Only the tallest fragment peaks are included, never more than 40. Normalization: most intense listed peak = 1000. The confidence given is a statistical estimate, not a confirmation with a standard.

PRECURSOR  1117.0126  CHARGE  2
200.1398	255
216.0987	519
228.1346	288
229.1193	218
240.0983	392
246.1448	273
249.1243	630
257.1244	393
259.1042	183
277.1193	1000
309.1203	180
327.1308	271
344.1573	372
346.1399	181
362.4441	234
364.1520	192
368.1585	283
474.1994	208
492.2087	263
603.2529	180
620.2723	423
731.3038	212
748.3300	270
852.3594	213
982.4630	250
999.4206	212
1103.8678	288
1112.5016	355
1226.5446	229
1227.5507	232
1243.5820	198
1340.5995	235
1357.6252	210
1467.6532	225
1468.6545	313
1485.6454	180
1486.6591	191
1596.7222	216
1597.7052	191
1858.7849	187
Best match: FESQQQQNNFHNNGSNINL
Probability: 99%
Other contenders: none in contention
Modifications: none
Theoretical neutral mass: 2231.9944 Da
Error: +7.3 ppm
Organism: Dictyostelium discoideum
Neutral mass: 2232.011 Da
Termini: one end was not made by the enzyme
Peak identities: internal SQ (216.10), y2-H2O (228.13), y2-NH3 (229.12), y2 (246.14), a2 (249.12), internal QQ (257.12), b2-H2O (259.10), b2 (277.12), internal SQQ (344.16), b3-H2O (346.14), b3 (364.15), b4-H2O (474.20), b4 (492.21), b5-NH3 (603.25), b5 (620.27), b6-NH3 (731.30), b6 (748.33), y9 (982.46), y10-NH3 (1112.50), y11-NH3 (1226.54), y11-NH3 13C (1227.55), y11 (1243.58), y12-NH3 (1340.60), y12 (1357.63), y13-H2O (1467.65), y13-NH3 (1468.65), y14-NH3 (1596.72)

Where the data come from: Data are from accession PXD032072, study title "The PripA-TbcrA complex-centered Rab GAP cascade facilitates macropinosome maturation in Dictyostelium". Sample organism: Dictyostelium discoideum. Anti-GFP immunoprecipitation from cell lysates, SDS-PAGE, lane cut into three slices, in-gel trypsin digestion; Easy-nLC1000 C18 120 min gradient, Q Exactive top-15 DDA HCD. Protein cleavage by trypsin. Recorded with HCD fragmentation (instrument: Q Exactive).